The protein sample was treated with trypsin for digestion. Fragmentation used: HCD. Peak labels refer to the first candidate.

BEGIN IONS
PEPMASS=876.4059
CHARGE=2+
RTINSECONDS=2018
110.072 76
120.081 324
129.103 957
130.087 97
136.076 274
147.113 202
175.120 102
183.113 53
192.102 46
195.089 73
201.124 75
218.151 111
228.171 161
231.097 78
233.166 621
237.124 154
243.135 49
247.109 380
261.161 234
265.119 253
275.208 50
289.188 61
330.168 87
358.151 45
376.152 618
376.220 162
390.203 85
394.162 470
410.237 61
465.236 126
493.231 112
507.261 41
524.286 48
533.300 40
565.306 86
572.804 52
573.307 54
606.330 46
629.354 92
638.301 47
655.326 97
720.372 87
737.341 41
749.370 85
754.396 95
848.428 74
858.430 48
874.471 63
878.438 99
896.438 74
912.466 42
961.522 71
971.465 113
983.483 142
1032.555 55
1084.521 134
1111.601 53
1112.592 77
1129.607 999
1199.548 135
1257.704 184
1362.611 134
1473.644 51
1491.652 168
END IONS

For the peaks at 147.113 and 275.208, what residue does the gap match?
Measured gap 128.095 versus residue mass 128.095: a match to lysine (K).

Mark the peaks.
147.113 = y1 | 275.208 = y2 | 533.300 = y4 | 749.370 = y6 | 896.438 = y7 | 1084.521 = y9 | 1199.548 = y10 | 1362.611 = y11 | 1491.652 = y12 | 261.161 = b2 | 390.203 = b3 | 129.103 = y1-18 | 130.087 = y1-17 | 1473.644 = y12-18 | 233.166 = a2 | 120.081 = imm. F | 136.076 = imm. Y

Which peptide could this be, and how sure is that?
1) FIEYDTSFSEEEKK [99%]

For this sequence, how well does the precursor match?
The calculated m/z comes out at 876.4042, for an error of +2.0 ppm.

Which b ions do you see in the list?
b2 and b3.